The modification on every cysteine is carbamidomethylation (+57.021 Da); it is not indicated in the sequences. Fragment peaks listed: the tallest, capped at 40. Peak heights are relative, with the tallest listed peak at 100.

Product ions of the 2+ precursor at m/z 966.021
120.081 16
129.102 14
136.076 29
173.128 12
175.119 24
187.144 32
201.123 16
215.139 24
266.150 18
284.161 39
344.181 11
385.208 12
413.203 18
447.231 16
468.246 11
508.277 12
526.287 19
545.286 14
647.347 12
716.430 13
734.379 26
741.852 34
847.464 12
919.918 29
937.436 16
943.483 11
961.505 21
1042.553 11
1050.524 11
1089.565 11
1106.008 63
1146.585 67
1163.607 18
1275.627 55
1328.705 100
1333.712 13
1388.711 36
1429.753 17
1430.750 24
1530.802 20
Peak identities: [(173.128, "a2"), (175.119, "y1"), (201.123, "b2"), (284.161, "b3-18"), (344.181, "internal ETI"), (716.430, "y6"), (1328.705, "y12"), (1429.753, "y13"), (1430.750, "y13+i"), (1530.802, "y14")]
Assignment: VTTVTTPGETIDVLVTER (prob. 90%)
PTMs: none; Elemental formula: C83H143N21O31; Monoisotopic mass: 1930.0259 Da; Explained intensity: 29%; Bonds covered: 6 of 17; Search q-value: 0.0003; Observed mass: 1930.027 Da; Residues whose order the peaks leave open: V1-T2, T3-V4, P7-D12, V13-E17

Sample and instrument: The proteins were cleaved with trypsin. Data were collected with HCD fragmentation on Orbitrap Exploris 480.